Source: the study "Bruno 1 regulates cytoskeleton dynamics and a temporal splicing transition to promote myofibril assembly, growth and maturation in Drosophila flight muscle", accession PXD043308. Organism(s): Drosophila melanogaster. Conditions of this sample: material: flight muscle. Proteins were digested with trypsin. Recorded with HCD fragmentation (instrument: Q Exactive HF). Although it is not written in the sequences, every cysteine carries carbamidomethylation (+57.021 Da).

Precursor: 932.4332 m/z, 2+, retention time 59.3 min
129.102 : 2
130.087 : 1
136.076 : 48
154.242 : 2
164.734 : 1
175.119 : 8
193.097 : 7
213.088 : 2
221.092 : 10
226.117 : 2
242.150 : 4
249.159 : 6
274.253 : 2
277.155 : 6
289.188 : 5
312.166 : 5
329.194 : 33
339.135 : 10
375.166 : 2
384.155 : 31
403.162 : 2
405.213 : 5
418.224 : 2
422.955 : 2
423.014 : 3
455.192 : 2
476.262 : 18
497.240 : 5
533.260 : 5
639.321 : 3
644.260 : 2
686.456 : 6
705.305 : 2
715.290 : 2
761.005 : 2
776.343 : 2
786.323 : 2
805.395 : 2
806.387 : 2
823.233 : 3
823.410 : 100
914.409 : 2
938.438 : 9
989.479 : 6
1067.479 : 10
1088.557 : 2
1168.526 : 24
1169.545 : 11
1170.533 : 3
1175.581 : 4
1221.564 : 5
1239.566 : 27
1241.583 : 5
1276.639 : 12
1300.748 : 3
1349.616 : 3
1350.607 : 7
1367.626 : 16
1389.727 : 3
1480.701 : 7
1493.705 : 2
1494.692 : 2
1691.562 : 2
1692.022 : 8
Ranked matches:
* GYYLQATEDPSYFPGR: 0.99
PTMs: none
Formula: C86H118N20O27
Precursor error: +2.3 ppm
Share of listed intensity explained: 77%
Neutral mass: 1862.852 Da
What each peak is:
129.102 : 2 "none"
130.087 : 1 "none"
136.076 : 48 "immonium Y"
154.242 : 2 "none"
164.734 : 1 "none"
175.119 : 8 "y1"
193.097 : 7 "a2"
213.088 : 2 "internal DP"
221.092 : 10 "b2"
226.117 : 2 "none"
242.150 : 4 "internal LQ"
249.159 : 6 "internal YL-CO"
274.253 : 2 "none"
277.155 : 6 "internal YL"
289.188 : 5 "none"
312.166 : 5 "y3-NH3"
329.194 : 33 "y3"
339.135 : 10 "none"
375.166 : 2 "none"
384.155 : 31 "b3"
403.162 : 2 "none"
405.213 : 5 "internal YLQ"
418.224 : 2 "none"
422.955 : 2 "none"
423.014 : 3 "none"
455.192 : 2 "none"
476.262 : 18 "y4"
497.240 : 5 "b4"
533.260 : 5 "none"
639.321 : 3 "y5"
644.260 : 2 "none"
686.456 : 6 "none"
705.305 : 2 "none"
715.290 : 2 "none"
761.005 : 2 "none"
776.343 : 2 "none"
786.323 : 2 "none"
805.395 : 2 "y7-H2O"
806.387 : 2 "y7-NH3"
823.233 : 3 "none"
823.410 : 100 "y7"
914.409 : 2 "none"
938.438 : 9 "y8"
989.479 : 6 "none"
1067.479 : 10 "y9"
1088.557 : 2 "none"
1168.526 : 24 "y10"
1169.545 : 11 "none"
1170.533 : 3 "none"
1175.581 : 4 "none"
1221.564 : 5 "y11-H2O"
1239.566 : 27 "y11"
1241.583 : 5 "none"
1276.639 : 12 "none"
1300.748 : 3 "none"
1349.616 : 3 "y12-H2O"
1350.607 : 7 "y12-NH3"
1367.626 : 16 "y12"
1389.727 : 3 "none"
1480.701 : 7 "y13"
1493.705 : 2 "none"
1494.692 : 2 "none"
1691.562 : 2 "none"
1692.022 : 8 "none"